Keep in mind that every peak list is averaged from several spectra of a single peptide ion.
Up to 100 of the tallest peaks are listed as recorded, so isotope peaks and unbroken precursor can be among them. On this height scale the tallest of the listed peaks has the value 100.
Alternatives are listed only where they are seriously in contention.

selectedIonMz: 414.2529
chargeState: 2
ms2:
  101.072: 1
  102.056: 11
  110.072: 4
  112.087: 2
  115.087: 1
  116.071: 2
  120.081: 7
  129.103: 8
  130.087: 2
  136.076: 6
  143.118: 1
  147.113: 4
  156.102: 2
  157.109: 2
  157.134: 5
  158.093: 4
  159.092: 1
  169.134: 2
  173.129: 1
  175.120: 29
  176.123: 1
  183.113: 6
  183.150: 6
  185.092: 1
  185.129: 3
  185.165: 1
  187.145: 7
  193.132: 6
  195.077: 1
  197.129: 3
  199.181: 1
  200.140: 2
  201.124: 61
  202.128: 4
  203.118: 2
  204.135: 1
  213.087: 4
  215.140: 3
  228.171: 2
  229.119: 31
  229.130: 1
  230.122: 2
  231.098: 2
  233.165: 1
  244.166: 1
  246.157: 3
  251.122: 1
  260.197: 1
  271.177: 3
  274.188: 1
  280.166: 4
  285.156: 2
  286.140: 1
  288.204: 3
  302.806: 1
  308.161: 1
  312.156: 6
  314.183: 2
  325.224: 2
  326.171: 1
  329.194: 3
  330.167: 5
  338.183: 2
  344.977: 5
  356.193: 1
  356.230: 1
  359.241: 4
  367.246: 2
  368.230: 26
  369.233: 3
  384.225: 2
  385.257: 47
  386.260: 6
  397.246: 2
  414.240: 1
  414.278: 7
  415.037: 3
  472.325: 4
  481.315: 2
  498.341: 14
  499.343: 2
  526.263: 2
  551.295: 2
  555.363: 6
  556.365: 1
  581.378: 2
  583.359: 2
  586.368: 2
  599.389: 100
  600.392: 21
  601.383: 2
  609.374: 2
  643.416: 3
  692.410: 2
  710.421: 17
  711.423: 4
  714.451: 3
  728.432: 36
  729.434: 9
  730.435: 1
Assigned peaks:
599.389 y5
201.124 a2
385.257 y3
728.432 y6
229.119 b2
175.120 y1
368.230 y3-NH3
600.392 y5 isotope
710.421 y6-H2O
498.341 y4
102.056 imm E
729.434 y6 isotope
187.145 TL-CO internal
312.156 b3-H2O
386.260 y3 isotope
330.167 b3
711.423 y6-H2O isotope
213.087 ET-H2O internal
158.093 y1-NH3
202.128 a2 isotope
288.204 y2
215.140 TL internal
369.233 y3-NH3 isotope
271.177 y2-NH3
197.129 TL-H2O internal
499.343 y4 isotope
230.122 b2 isotope
581.378 y5-H2O
112.087 imm R-NH3
367.246 y3-H2O
157.109 y1-H2O
481.315 y4-NH3
231.098 ET internal
176.123 y1 isotope
730.435 y6 2nd isotope
Peptide candidates:
  VETLPLR (confidence 0.99)
Elemental formula: C37H66N10O11; Explained intensity: 74%

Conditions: The sample comes from Escherichia coli. For these spectra the fragmentation method was HCD.